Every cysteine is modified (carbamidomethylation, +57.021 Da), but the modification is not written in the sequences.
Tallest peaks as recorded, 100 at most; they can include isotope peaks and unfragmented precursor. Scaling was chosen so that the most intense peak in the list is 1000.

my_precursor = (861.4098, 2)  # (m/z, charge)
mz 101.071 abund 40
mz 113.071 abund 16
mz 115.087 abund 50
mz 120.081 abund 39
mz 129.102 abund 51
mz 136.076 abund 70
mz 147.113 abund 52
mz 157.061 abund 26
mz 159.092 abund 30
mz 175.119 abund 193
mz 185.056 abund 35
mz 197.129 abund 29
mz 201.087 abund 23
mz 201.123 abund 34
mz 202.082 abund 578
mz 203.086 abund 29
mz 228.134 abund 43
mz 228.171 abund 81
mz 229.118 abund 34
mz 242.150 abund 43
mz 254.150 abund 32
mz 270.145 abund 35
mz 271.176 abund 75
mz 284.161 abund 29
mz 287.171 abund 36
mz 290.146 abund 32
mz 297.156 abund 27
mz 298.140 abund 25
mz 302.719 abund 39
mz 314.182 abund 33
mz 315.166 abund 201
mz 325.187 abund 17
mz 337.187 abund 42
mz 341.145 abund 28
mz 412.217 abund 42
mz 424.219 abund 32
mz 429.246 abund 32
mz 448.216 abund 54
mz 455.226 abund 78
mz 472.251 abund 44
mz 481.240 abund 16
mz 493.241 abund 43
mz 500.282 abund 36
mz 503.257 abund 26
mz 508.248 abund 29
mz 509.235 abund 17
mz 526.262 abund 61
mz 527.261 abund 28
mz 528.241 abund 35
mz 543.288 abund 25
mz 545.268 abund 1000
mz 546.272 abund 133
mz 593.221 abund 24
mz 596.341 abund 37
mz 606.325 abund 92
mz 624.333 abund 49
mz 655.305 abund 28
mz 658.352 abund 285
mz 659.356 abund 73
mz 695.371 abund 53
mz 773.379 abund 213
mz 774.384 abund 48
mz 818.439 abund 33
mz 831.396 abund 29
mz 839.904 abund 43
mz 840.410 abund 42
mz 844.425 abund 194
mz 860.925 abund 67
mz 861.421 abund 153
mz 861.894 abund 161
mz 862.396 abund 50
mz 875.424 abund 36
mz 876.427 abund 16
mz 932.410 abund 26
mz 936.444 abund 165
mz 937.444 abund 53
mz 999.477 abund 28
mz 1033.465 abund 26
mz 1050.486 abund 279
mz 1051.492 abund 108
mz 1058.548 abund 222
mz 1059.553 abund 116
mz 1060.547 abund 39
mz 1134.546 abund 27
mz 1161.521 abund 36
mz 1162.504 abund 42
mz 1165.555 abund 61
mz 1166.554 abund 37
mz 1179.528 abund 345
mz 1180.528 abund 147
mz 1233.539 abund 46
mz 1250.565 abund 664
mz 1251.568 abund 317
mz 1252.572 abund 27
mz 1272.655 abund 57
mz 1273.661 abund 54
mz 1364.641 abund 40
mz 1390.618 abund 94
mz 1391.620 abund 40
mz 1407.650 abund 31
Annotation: immonium Y = 136.08, y1 = 175.12, b2-NH3 = 185.06, internal AE = 201.09, internal DI-CO = 201.12, b2 = 202.08, b2 M+1 = 203.09, internal NL = 228.13, internal DI = 229.12, internal LR(cit) = 271.18, a3 = 287.17, y2 = 290.15, b3-H2O = 297.16, b3-NH3 = 298.14, b3 = 315.17, y4 = 448.22, b4-NH3 = 455.23, b4 = 472.25, b5-NH3 = 526.26, b5-NH3 M+1 = 527.26, y5-NH3 = 528.24, b5 = 543.29, y5 = 545.27, y5 M+1 = 546.27, b6-NH3 = 655.31, y6 = 658.35, y6 M+1 = 659.36, y7 = 773.38, y7 M+1 = 774.38, b8-NH3 = 932.41, y8 = 936.44, y8 M+1 = 937.44, y9-NH3 = 1033.47, y9 = 1050.49, y9 M+1 = 1051.49, y10-H2O = 1161.52, y10-NH3 = 1162.50, y10 = 1179.53, y10 M+1 = 1180.53, y11-NH3 = 1233.54, y11 = 1250.57, y11 M+1 = 1251.57, y11 M+2 = 1252.57, y12-NH3 = 1390.62, y12-NH3 M+1 = 1391.62, y12 = 1407.65
Assignment: SNLR(cit)AENYDIPSADR (prob. 0.99)
Mods: citrullination on R4; Calculated monoisotopic mass: 1720.8016 Da; Mass error: +2.0 ppm; Explained intensity: 69%; Bonds covered: 12 of 14; Species: Homo sapiens

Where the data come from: In terms of species, the sample is from Homo sapiens. Recorded for this sample: material: saliva; clinical group: healthy; fraction: 8. Fragmentation type: HCD.